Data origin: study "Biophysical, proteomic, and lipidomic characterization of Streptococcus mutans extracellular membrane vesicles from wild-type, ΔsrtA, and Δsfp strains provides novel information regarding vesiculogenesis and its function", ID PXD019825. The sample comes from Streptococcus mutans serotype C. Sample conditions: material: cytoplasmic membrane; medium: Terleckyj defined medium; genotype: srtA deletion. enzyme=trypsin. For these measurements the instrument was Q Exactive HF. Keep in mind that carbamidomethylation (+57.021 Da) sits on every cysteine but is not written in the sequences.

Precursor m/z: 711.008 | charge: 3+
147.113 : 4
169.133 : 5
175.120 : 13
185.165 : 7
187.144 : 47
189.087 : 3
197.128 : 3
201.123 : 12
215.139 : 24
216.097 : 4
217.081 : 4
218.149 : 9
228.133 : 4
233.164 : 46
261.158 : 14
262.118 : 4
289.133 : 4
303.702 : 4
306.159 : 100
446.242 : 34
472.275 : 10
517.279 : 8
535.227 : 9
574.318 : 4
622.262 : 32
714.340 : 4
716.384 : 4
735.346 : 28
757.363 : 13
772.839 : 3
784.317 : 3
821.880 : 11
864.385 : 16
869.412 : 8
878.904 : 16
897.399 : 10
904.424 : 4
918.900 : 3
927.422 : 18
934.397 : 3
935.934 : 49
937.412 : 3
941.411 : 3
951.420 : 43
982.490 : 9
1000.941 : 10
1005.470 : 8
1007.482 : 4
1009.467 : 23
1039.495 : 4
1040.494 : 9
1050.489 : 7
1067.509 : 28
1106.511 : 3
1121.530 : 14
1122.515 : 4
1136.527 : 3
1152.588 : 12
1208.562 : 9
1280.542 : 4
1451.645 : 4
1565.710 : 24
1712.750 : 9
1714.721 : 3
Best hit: IFNNESGLLGISELSNDMR, carrying a sodium ion in place of a proton (+21.982 Da) at an undetermined site (0.90)
Source protein: Acetate kinase (ackA, Q8DS57)
Taxon: Streptococcus mutans
Precursor neutral mass: 2130.002 Da
Fragment assignments:
147.113 : 4 n/a
169.133 : 5 n/a
175.120 : 13 y1+
185.165 : 7 n/a
187.144 : 47 n/a
189.087 : 3 internal SE-CO
197.128 : 3 n/a
201.123 : 12 internal IS
215.139 : 24 n/a
216.097 : 4 n/a
217.081 : 4 internal SE
218.149 : 9 n/a
228.133 : 4 n/a
233.164 : 46 a2+
261.158 : 14 b2+
262.118 : 4 internal FN
289.133 : 4 y2-NH3+
303.702 : 4 n/a
306.159 : 100 y2+
446.242 : 34 n/a
472.275 : 10 n/a
517.279 : 8 n/a
535.227 : 9 y4+
574.318 : 4 n/a
622.262 : 32 y5+
714.340 : 4 n/a
716.384 : 4 n/a
735.346 : 28 y6+
757.363 : 13 n/a
772.839 : 3 n/a
784.317 : 3 b7+
821.880 : 11 y15++
864.385 : 16 y7+
869.412 : 8 a8+
878.904 : 16 y16++
897.399 : 10 b8+
904.424 : 4 n/a
918.900 : 3 n/a
927.422 : 18 y17-NH3++
934.397 : 3 y8-NH3+
935.934 : 49 y17++
937.412 : 3 n/a
941.411 : 3 n/a
951.420 : 43 y8+
982.490 : 9 n/a
1000.941 : 10 y18-NH3++
1005.470 : 8 n/a
1007.482 : 4 n/a
1009.467 : 23 y18++
1039.495 : 4 n/a
1040.494 : 9 n/a
1050.489 : 7 b10-NH3+
1067.509 : 28 b10+
1106.511 : 3 n/a
1121.530 : 14 y10+
1122.515 : 4 n/a
1136.527 : 3 n/a
1152.588 : 12 n/a
1208.562 : 9 n/a
1280.542 : 4 n/a
1451.645 : 4 n/a
1565.710 : 24 n/a
1712.750 : 9 n/a
1714.721 : 3 n/a